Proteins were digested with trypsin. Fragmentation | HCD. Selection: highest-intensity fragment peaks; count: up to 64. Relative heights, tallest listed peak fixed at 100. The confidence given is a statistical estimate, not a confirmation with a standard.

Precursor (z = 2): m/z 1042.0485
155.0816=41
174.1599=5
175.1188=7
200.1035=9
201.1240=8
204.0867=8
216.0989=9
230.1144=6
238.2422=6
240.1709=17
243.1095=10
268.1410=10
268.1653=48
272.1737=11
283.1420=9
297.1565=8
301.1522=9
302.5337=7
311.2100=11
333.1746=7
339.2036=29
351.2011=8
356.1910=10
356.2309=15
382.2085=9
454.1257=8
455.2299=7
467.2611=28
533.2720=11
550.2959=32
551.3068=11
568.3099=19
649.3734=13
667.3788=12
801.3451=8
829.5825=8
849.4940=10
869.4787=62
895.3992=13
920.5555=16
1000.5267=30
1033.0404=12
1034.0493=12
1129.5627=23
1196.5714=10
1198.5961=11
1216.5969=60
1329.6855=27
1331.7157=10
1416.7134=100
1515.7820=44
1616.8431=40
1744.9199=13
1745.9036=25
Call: PGIAQTVSLSEMPAQSLTPR (confidence 99%)
Monoisotopic mass: 2082.0779 Da
Cleavages seen: 13 of 19
Observed mass: 2082.082 Da
Residues the ladder does not order: P1-G2, P13-T18
Peak labels:
175.12  y(1) +R
272.17  y(2) +P
869.48  y(8)
1000.53  y(9) +M
1129.56  y(10) +E
1216.60  y(11) +S
1329.69  y(12) +L
1416.71  y(13) +S
1515.78  y(14) +V
1616.84  y(15) +T
155.08  b(2) +PG
268.17  b(3) +I
339.20  b(4) +A
467.26  b(5) +Q
568.31  b(6) +T
667.38  b(7) +V
356.19  y(3)-NH3
1198.60  y(11)-H2O
550.30  b(6)-H2O
649.37  b(7)-H2O
849.49  b(9)-H2O
240.17  a(3)
311.21  a(4)
1033.04  precursor-H2O²⁺
200.10  AQ internal
201.12  TV internal
216.10  QS internal
230.11  QT internal
283.14  AQT-H2O internal
297.16  PAQ internal
301.15  AQT internal